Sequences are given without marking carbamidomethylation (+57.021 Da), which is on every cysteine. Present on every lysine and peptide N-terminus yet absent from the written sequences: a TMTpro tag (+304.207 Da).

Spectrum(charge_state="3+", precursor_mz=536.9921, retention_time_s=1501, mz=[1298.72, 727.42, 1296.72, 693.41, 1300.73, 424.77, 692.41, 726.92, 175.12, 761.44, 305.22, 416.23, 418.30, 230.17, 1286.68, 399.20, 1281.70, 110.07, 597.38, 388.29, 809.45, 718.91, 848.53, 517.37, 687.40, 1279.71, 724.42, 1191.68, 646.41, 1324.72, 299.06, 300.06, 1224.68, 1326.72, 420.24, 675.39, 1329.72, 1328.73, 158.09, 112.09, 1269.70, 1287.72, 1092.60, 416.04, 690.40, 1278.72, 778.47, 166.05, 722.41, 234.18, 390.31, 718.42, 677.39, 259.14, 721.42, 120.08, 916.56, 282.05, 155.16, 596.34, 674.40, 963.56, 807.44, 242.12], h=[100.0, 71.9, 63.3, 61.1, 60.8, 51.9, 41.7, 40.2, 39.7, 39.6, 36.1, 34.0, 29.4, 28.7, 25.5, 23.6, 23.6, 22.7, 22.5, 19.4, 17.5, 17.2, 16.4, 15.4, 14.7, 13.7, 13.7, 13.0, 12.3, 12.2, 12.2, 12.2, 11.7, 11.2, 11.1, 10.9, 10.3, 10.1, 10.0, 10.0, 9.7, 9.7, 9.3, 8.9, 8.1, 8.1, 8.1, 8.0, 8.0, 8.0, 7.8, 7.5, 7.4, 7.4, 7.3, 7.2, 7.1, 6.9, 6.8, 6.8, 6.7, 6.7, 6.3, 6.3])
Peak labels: 424.77 y(5)(2+) | 175.12 y(1) | 761.44 b(4) | 305.22 whole tag | 416.23 y(4) | 418.30 b(1) | 399.20 y(4)-17 | 597.38 b(5)(2+) | 848.53 y(5) | 517.37 b(2) | 1191.68 y(8) | 646.41 b(3) | 158.09 y(1)-17 | 112.09 Imm-R-17 | 1092.60 y(7) | 390.31 a(1) | 677.39 internal EDK | 596.34 y(8)(2+) | 674.40 b(7)(2+) | 963.56 y(6) | 242.12 internal PGS
Candidate peptides:
1) LVEDKPGSR	high, 99%
Mods: only the fixed ones | Theoretical neutral mass: 1607.9492 Da | Precursor mass error: +3.3 ppm | Explained intensity: 32% | Cleavages seen: 7 of 8 | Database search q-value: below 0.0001 | Observed mass: 1607.954 Da | Order taken from the database: P6-G7

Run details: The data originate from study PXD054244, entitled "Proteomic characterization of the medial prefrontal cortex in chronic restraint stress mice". Species: Mus musculus. Experimental condition: material: medial prefrontal cortex. Proteolysis was carried out with trypsin. Tandem mass spectra were obtained on Orbitrap Fusion Lumos.